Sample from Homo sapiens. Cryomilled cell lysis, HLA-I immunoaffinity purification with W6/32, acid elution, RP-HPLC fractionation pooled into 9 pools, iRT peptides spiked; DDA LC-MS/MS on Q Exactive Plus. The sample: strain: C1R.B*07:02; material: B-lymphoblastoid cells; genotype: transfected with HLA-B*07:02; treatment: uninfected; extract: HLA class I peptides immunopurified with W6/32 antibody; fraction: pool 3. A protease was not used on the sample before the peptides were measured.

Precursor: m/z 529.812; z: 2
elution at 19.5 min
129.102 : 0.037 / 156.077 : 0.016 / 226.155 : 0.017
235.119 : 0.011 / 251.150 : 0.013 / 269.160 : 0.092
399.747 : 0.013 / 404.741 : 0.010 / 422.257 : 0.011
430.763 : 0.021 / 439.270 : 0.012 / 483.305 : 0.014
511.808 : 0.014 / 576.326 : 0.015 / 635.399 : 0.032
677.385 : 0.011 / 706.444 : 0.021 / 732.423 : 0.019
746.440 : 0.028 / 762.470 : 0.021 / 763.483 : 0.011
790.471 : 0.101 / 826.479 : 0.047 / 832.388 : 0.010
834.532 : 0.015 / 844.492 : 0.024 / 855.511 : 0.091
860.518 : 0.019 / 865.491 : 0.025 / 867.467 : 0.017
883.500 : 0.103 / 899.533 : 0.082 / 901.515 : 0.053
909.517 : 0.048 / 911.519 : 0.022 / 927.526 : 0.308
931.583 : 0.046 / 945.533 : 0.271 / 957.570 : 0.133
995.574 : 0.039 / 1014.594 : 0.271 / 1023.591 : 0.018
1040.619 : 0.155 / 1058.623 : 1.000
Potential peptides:
1) TPKRHGLHL (confidence 99%)
Elemental formula: C47H79N17O11
Monoisotopic mass: 1057.6145 Da
Matched intensity: 57%
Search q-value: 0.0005
Measured neutral mass: 1057.609 Da
Residues the ladder does not order: none
Explained peaks: 269.160: y2+; 439.270: y4+; 576.326: y5+; 732.423: y6+; 860.518: y7+; 430.763: y7++; 957.570: y8+; 483.305: b4+; 677.385: b6+; 790.471: b7+; 927.526: b8+; 251.150: y2-H2O+; 422.257: y7-NH3++; 909.517: b8-H2O+; 762.470: a7+; 899.533: a8+; 1058.623: prec+